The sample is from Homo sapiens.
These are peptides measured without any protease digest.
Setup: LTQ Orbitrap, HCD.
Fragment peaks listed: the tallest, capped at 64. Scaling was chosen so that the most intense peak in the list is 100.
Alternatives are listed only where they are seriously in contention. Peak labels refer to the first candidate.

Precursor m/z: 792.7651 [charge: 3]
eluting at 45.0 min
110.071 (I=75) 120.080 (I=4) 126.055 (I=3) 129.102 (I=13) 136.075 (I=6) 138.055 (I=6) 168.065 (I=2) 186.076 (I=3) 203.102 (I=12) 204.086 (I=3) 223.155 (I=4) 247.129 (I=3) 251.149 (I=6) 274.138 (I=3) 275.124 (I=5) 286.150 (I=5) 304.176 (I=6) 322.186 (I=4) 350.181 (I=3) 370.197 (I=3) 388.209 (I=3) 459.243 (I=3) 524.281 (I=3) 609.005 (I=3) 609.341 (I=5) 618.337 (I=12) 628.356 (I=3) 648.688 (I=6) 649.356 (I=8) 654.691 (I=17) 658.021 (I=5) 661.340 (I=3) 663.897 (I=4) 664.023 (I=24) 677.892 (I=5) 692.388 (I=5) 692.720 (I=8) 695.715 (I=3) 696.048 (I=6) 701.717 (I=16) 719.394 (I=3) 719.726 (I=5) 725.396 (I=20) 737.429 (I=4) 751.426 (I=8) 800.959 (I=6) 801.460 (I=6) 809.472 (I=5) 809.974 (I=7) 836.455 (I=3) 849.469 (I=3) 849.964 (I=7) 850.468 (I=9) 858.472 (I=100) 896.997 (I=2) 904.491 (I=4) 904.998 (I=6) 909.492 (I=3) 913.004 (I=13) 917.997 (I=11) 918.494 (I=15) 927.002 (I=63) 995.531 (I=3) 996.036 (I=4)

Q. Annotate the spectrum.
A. 203.102 y2 +PS | 274.138 y3 +A | 524.281 y5 +HL | 661.340 y6 +H | 286.150 b2 +RE | 628.356 b11 2+ | 677.892 b12 2+ +V | 751.426 b13 2+ +F | 800.959 b14 2+ +V | 858.472 b15 2+ +D | 927.002 b16 2+ +H | 995.531 b17 2+ +H | 849.469 b15-H2O 2+ | 849.964 b15-NH3 2+ | 917.997 b16-H2O 2+ | 918.494 b16-NH3 2+ | 223.155 int. HL-CO | 247.129 int. HH-CO | 251.149 int. HL | 275.124 int. HH | 322.186 int. HLA | 388.209 int. HHL | 459.243 int. HHLA | 110.071 immonium H | 120.080 immonium F | 801.460 b14 2+ isotope | 850.468 b15-NH3 2+ isotope | 996.036 b17 2+ isotope

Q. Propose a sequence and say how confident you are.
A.
1. REPKRTLTSVSVFVDHHLAPS | 0.99

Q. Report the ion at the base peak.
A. The annotation at m/z 858.472 is b15 2+, which stands for the first 15 residues (REPKRTLTSVSVFVD), charge 2+.

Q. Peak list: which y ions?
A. y2, y3, y5 and y6.